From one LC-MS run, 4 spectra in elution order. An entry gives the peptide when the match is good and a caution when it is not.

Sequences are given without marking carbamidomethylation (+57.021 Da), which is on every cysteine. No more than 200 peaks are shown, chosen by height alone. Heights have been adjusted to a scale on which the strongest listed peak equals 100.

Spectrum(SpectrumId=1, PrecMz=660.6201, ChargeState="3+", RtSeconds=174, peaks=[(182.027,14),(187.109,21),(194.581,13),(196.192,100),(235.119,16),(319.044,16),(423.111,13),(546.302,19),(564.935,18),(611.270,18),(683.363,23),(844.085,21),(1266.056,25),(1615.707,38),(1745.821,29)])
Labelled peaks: none made
ID: no confident match
Observed mass: 1978.838 Da

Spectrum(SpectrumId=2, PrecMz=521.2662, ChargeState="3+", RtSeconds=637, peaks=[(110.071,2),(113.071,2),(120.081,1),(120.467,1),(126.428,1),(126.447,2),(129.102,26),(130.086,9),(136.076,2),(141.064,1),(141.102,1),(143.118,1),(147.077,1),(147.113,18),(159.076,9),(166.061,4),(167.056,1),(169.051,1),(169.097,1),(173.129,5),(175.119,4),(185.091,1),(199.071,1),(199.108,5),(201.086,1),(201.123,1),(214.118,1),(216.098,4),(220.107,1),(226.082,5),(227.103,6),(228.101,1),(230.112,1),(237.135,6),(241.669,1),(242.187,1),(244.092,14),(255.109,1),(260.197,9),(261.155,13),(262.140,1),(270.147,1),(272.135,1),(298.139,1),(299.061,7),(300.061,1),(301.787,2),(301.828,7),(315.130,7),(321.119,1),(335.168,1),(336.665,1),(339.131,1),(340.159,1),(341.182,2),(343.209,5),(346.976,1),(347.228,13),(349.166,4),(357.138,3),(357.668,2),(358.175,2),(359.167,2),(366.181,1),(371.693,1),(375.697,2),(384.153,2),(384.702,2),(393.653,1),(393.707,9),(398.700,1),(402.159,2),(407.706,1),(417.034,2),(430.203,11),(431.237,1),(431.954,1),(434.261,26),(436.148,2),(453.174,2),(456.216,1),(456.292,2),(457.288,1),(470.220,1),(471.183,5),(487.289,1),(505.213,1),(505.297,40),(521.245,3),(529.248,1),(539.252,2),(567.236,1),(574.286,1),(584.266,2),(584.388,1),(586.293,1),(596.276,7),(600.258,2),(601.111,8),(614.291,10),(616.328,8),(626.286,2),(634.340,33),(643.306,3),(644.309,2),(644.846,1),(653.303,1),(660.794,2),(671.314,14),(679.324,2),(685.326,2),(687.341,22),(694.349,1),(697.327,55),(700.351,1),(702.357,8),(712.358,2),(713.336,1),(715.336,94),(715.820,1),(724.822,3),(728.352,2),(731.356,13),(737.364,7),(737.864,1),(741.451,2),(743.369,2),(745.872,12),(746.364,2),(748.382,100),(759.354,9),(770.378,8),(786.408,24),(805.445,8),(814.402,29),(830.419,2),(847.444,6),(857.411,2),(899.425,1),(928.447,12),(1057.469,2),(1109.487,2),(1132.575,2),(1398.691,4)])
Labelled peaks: none made
ID: no confident match
Observed mass: 1560.777 Da

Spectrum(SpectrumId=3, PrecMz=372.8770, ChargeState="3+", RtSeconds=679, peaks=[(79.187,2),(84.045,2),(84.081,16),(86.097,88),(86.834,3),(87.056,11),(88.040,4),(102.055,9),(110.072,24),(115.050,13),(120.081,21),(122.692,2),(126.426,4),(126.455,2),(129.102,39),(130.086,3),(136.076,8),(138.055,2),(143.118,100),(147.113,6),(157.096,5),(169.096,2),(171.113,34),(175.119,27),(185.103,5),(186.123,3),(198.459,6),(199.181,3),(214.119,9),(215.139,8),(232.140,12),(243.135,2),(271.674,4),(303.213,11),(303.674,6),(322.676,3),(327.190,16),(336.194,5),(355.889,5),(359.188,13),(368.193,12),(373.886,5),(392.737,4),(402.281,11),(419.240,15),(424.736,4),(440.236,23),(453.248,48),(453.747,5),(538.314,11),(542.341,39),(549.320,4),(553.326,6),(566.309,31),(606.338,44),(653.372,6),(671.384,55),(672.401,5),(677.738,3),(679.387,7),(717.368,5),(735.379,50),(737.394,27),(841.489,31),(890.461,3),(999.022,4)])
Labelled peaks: none made
ID: unassigned
Observed mass: 1115.609 Da
Some peaks fit a peptide that may have been co-isolated: GGVGLEGM(+15.99)VKR (3+, m/z 373.54): b(2) 115.05, y(1) 175.12, b(3) 214.12, y(2) 303.21, y(3) 402.28, y(4) 549.32, y(5) 606.34, y(6) 735.38

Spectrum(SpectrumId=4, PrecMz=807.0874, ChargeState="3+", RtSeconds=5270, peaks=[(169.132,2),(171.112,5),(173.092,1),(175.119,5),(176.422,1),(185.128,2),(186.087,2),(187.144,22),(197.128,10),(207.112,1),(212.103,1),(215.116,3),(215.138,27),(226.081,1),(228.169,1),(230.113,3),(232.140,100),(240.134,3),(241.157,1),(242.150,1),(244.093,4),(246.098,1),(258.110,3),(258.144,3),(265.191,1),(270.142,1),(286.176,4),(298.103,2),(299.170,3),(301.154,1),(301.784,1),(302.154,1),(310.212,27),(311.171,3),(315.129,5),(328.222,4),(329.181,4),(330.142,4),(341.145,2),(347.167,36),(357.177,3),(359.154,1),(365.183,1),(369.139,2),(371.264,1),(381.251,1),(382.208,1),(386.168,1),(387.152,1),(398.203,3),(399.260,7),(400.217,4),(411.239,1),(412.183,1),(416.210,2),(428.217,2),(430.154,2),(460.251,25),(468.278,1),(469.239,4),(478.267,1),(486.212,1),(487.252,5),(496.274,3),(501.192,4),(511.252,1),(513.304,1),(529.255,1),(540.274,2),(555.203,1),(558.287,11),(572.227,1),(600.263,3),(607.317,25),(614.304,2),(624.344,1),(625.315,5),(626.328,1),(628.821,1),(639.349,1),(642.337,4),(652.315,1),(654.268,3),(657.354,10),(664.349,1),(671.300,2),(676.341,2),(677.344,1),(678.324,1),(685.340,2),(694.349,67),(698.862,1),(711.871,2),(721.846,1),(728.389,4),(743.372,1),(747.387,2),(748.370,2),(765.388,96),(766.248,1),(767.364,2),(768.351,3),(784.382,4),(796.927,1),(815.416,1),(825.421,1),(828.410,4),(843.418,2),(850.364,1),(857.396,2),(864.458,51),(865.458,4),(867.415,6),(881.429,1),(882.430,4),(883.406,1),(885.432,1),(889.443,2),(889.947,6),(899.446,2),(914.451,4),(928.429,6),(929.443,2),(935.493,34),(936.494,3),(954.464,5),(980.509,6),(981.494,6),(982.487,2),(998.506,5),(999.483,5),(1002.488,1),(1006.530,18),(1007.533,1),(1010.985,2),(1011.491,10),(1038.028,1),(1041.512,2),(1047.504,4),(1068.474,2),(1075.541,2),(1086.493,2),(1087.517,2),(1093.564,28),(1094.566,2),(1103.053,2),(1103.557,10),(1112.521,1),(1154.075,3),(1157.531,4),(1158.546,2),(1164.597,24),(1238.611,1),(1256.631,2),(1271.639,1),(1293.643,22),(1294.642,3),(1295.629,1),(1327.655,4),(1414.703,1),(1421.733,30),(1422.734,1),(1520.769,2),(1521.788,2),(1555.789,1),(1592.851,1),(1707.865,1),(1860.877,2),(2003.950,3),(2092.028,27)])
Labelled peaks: none made
ID: unassigned
Observed mass: 2418.240 Da

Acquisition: Biological source: Sordaria macrospora. Experimental condition: strain: R19027 (wild type); genotype: wild type; genome: PRJNA391581; material: mycelium; time: 7 days; medium: BMM liquid medium; method: trypsin digestion, pH 8. Proteins were cut into peptides with trypsin.